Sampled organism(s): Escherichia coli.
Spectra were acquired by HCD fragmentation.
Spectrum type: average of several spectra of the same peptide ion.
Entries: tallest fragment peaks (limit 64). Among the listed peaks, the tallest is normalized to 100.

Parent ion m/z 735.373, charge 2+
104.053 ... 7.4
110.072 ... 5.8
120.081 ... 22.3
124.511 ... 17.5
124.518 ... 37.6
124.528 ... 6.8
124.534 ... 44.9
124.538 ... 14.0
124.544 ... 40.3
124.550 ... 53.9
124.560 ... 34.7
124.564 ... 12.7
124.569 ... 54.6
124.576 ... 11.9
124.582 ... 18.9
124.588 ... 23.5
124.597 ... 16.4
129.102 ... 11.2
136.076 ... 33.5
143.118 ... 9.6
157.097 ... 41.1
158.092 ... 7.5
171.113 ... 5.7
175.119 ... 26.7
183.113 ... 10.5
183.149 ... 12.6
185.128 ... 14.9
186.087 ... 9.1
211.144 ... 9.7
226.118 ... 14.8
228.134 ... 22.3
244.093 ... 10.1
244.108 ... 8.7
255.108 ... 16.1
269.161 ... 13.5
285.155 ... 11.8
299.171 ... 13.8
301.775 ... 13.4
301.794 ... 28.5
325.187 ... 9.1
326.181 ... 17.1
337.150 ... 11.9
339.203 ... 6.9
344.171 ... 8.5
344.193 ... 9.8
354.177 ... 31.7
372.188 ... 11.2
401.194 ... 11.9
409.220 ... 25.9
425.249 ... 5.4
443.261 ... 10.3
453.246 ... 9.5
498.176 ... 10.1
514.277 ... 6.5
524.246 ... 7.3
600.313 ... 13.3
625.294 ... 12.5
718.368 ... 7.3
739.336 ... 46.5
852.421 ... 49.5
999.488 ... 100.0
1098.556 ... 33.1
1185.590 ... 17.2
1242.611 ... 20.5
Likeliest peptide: VGAGSVFLNTDFSR - 99%
Intensity explained: 43%
Species: Escherichia coli
Stretches of unproven order: V1-G2, F12-S13
Marked peaks:
104.053 ... 7.4 ?
110.072 ... 5.8 ?
120.081 ... 22.3 imm. F
124.511 ... 17.5 ?
124.518 ... 37.6 ?
124.528 ... 6.8 ?
124.534 ... 44.9 ?
124.538 ... 14.0 ?
124.544 ... 40.3 ?
124.550 ... 53.9 ?
124.560 ... 34.7 ?
124.564 ... 12.7 ?
124.569 ... 54.6 ?
124.576 ... 11.9 ?
124.582 ... 18.9 ?
124.588 ... 23.5 ?
124.597 ... 16.4 ?
129.102 ... 11.2 a2
136.076 ... 33.5 ?
143.118 ... 9.6 ?
157.097 ... 41.1 b2
158.092 ... 7.5 y1-NH3
171.113 ... 5.7 ?
175.119 ... 26.7 y1
183.113 ... 10.5 ?
183.149 ... 12.6 ?
185.128 ... 14.9 ?
186.087 ... 9.1 int. GAG
211.144 ... 9.7 ?
226.118 ... 14.8 ?
228.134 ... 22.3 b3
244.093 ... 10.1 ?
244.108 ... 8.7 ?
255.108 ... 16.1 ?
269.161 ... 13.5 ?
285.155 ... 11.8 b4
299.171 ... 13.8 ?
301.775 ... 13.4 ?
301.794 ... 28.5 ?
325.187 ... 9.1 ?
326.181 ... 17.1 ?
337.150 ... 11.9 ?
339.203 ... 6.9 ?
344.171 ... 8.5 ?
344.193 ... 9.8 a5
354.177 ... 31.7 b5-H2O
372.188 ... 11.2 b5
401.194 ... 11.9 ?
409.220 ... 25.9 y3
425.249 ... 5.4 ?
443.261 ... 10.3 ?
453.246 ... 9.5 b6-H2O
498.176 ... 10.1 ?
514.277 ... 6.5 ?
524.246 ... 7.3 y4
600.313 ... 13.3 b7-H2O
625.294 ... 12.5 y5
718.368 ... 7.3 ?
739.336 ... 46.5 y6
852.421 ... 49.5 y7
999.488 ... 100.0 y8
1098.556 ... 33.1 y9
1185.590 ... 17.2 y10
1242.611 ... 20.5 y11